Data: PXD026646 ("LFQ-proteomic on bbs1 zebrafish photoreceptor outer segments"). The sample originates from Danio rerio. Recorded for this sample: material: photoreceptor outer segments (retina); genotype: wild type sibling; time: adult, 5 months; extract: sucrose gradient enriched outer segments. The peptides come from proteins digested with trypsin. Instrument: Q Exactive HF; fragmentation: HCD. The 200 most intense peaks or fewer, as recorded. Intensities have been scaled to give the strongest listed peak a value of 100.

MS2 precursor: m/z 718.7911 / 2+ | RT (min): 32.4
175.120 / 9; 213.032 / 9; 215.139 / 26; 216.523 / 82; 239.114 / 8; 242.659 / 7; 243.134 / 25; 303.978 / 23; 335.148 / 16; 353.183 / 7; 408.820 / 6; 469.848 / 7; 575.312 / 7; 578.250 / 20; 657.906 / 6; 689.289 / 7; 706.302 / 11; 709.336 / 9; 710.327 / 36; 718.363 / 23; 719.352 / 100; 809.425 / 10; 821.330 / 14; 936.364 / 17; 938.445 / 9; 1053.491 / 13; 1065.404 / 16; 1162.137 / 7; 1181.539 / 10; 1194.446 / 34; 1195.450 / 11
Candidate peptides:
  IEEEDDQGWC[+57.0215]R - confident
Precursor error: +0.2 ppm; Explained intensity: 35%; Cleavages seen: 8 of 10; Taxon: Danio rerio; Order not shown by the fragments: I1-E2, G8-W9
Peak annotations: 175.12 y1 | 215.14 a2 | 243.13 b2 | 335.15 y2 | 578.25 y4 | 689.29 y5-NH3 | 706.30 y5 | 821.33 y6 | 936.36 y7 | 1065.40 y8 | 1194.45 y9 | 1195.45 y9 iso1